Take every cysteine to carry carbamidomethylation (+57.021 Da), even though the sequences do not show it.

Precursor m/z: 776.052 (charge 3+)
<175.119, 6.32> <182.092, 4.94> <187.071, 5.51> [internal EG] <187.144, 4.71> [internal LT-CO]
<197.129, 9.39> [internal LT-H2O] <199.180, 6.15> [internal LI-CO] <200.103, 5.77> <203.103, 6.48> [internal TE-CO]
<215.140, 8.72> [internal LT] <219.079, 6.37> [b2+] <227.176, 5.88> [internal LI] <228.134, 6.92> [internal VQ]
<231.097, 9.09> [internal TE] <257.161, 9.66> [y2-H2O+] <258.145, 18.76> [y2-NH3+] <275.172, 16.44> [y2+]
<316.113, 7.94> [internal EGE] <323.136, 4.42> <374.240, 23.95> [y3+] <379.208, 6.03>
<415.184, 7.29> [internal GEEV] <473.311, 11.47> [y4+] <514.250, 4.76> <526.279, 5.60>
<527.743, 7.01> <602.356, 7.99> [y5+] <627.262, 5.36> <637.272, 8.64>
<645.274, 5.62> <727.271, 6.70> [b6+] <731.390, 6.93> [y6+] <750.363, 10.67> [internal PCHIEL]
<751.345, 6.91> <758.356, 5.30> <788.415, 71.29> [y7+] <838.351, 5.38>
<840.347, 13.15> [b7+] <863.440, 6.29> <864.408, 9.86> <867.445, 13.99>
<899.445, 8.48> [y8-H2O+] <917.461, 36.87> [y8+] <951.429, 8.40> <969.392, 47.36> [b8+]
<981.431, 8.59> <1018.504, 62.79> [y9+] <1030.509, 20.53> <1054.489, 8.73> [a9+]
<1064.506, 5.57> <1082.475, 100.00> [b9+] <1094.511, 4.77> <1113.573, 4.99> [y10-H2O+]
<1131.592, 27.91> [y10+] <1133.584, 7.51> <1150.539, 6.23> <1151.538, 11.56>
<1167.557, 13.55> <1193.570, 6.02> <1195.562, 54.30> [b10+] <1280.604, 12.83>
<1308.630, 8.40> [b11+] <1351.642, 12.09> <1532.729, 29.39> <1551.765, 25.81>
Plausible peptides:
1. MSNPCHIELILTEGEEVVQK (confidence 99%)
Mods: only the fixed ones; Elemental formula: C99H164N26O34S2; Calculated monoisotopic mass: 2325.1345 Da; Intensity explained: 69%; Bond coverage: 14 of 19; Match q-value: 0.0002; Measured neutral mass: 2325.134 Da; Specificity: one end was not made by the enzyme; Order not fixed by the main ion series: M1-S2, N3-H6, Q19-K20

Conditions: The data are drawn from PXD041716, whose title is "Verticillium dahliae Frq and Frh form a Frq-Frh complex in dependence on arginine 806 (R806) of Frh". Sample from Verticillium dahliae JR2. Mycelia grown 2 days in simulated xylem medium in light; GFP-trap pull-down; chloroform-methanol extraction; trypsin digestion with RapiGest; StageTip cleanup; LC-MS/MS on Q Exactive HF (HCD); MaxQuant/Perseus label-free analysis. The sample: strain: JR2; material: mycelium; medium: simulated xylem medium; time: 2 days; extract: GFP pull-down eluate. Digest: trypsin. Instrument: Q Exactive HF. Fragments with a clear isotope pattern were recalculated as singly charged ions.